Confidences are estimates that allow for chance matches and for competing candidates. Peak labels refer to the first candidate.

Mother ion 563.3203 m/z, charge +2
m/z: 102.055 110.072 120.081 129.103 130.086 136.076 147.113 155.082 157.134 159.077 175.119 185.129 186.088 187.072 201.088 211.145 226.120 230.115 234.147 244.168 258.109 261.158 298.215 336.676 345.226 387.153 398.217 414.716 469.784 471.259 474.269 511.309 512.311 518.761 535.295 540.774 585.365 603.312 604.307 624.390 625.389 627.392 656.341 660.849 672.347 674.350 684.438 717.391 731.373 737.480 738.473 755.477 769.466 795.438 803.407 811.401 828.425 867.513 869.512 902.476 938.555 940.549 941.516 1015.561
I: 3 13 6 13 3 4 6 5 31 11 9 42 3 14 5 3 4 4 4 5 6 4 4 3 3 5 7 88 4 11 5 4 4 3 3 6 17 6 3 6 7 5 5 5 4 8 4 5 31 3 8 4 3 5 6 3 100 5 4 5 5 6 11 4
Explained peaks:
175.119	y1
345.226	y3
474.269	y4
603.312	y5
674.350	y6
731.373	y7
828.425	y8
414.716	y8++
941.516	y9
471.259	y9++
185.129	b2
298.215	b3
656.341	y6-H2O
811.401	y8-NH3
157.134	a2
155.082	internal PG
201.088	internal AE
211.145	internal LP
226.120	internal PGA
102.055	E immonium
Assignment: AILPGAEEAVR
Certainty: almost certain
Modified residues: none
Formula: C49H84N14O16
Calculated mass: 1124.6190 Da
Intensity explained: 60%
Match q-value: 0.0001
Protein match: Uncharacterized protein (DVU_2998, Q726V8)
Protein positions: 33-43
Protein's organism: Nitratidesulfovibrio vulgaris
Measured neutral mass: 1124.626 Da
Likely also present: DAAEILLHNK (2+, m/z 562.31): y1 147.113, b2 187.072, b3 258.109, y2 261.158, b4 387.153, y3 398.217, y5 624.390

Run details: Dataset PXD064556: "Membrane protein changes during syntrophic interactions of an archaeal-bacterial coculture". Species listed for the study: Nitratidesulfovibrio vulgaris str. Hildenborough and Methanococcus maripaludis S2. Sample details: material: whole cells; medium: CCMA medium, anaerobic, 37 °C; time: stationary phase. The peptides result from digestion with trypsin. Mass spectrometer Orbitrap Exploris 480, fragmentation HCD.